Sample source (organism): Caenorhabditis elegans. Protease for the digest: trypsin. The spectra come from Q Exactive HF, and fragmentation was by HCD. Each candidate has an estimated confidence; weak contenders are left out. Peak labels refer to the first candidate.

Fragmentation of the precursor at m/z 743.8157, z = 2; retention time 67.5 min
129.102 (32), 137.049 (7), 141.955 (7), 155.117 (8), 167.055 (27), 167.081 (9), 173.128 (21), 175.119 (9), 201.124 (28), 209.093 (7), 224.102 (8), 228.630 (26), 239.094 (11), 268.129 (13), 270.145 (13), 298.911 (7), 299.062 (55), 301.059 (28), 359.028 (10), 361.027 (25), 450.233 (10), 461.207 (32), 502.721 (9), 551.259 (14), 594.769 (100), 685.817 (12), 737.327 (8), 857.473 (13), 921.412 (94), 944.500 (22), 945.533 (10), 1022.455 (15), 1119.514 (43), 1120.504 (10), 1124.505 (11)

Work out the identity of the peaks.
175.119 -> y1 | 551.259 -> y5 | 737.327 -> y7 | 921.412 -> y9 | 461.207 -> y9^2 | 1022.455 -> y10 | 1119.514 -> y11 | 201.124 -> b2 | 502.721 -> y10-H2O^2 | 594.769 -> y12-H3PO4^2 | 270.145 -> b3-H3PO4 | 173.128 -> a2

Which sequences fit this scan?
TVS[+79.9663]PTPSADSMASR
How sure: very strong, 99%

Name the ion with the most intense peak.
m/z 594.769 corresponds to y12-H3PO4^2, i.e. the last 12 residues (SPTPSADSMASR), charge 2+ after loss of phosphoric acid.

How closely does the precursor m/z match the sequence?
Calc. m/z 743.8158, error -0.2 ppm.